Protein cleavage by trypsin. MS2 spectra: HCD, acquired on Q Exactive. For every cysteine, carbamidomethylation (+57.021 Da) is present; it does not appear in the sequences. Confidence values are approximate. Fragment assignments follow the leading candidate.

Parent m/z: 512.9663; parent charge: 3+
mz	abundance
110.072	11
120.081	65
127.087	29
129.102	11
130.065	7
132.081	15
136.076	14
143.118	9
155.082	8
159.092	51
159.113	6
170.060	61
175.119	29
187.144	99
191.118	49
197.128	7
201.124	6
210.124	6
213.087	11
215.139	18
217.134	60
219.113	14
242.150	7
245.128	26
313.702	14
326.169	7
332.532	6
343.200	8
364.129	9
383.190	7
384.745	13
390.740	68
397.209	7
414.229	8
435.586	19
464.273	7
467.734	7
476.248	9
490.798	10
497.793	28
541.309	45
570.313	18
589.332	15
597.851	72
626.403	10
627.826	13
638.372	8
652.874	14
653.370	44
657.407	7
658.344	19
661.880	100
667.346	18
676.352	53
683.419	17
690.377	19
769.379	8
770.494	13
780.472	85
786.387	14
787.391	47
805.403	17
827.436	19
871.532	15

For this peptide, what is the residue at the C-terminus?
The residue is arginine (R).

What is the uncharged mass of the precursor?
Multiplying (m/z − 1.00728) by 3 gives a neutral mass of 1535.877 Da.

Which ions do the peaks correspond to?
y1+ (175.119); a2+ (187.144); b2-H2O+ (197.128); b2+ (215.139); b3-NH3+ (326.169); b3+ (343.200); y6++ (384.745); y8++ (497.793); y9++ (541.309); y10-NH3++ (589.332); y10++ (597.851); y5-NH3+ (638.372); y11-H2O++ (652.874); y11-NH3++ (653.370); y11++ (661.880)

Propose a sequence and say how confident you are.
TLQLSPELPLNRR
Conf.: 99%